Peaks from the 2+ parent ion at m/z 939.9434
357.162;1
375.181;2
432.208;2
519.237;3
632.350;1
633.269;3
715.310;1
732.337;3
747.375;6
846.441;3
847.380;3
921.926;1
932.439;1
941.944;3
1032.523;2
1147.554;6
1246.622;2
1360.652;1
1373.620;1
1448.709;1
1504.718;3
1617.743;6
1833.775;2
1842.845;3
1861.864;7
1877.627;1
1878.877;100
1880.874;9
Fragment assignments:
y6: 632.350
y7 +D: 747.375
y8 +V: 846.441
y9 +W: 1032.523
y10 +D: 1147.554
y11 +V: 1246.622
y12 +N: 1360.652
y14 +GS: 1504.718
b6: 633.269
b7 +V: 732.337
b3-H2O: 357.162
b7-NH3: 715.310
parent: 1878.877
Leading candidate: C[Propionamide]SIGSNVDWVDLSGPMK, 0.70

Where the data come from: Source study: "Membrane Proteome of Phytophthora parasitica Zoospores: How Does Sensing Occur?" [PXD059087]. The analysed material came from Phytophthora nicotianae. For digestion, trypsin was used. Mass spectrometer: timsTOF Pro.